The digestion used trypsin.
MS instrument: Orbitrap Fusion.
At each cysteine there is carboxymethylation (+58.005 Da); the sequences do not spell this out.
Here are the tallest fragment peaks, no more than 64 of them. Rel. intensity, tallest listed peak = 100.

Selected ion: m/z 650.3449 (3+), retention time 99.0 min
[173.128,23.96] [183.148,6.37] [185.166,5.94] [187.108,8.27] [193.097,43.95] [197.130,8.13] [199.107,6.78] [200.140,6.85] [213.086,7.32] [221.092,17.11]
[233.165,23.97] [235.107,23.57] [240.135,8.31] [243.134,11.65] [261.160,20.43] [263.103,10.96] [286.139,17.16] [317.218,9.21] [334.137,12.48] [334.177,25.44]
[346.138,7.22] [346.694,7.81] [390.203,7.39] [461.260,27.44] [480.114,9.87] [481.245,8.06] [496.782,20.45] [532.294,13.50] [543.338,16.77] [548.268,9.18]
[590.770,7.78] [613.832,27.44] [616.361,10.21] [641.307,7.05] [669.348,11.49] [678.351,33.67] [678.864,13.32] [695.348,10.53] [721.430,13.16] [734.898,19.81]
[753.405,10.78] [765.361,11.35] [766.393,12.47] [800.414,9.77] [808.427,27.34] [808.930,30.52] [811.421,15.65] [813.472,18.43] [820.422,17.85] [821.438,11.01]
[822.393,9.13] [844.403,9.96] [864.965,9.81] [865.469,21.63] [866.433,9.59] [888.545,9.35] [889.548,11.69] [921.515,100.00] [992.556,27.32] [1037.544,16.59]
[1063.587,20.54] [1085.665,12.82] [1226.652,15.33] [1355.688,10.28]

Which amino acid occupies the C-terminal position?
K, that is, lysine.

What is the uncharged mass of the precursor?
1948.013 Da, where the mass equals 3 times (m/z − 1.00728).

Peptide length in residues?
Its length is 18 residues.

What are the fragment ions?
317.218 y3 | 616.361 y6 | 921.515 y9 | 461.260 y9²⁺ | 992.556 y10 | 496.782 y10²⁺ | 1063.587 y11 | 532.294 y11²⁺ | 1226.652 y12 | 613.832 y12²⁺ | 1355.688 y13 | 678.351 y13²⁺ | 734.898 y14²⁺ | 808.427 y15²⁺ | 864.965 y16²⁺ | 221.092 b2 | 334.177 b3 | 481.245 b4 | 669.348 y13-H2O²⁺ | 193.097 a2 | 233.165 int(IF-CO) | 235.107 int(YA) | 240.135 int(AAP) | 243.134 int(LE) | 261.160 int(IF) | 286.139 int(DAV) | 390.203 int(FLE) | 808.930 y15²⁺+i

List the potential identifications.
GYIFLEYAAPAHALDAVK
Reliability: 99%

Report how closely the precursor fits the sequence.
The calculated m/z equals 650.3438; accordingly, the error equals +1.8 ppm.

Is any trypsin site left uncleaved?
No missed cleavages.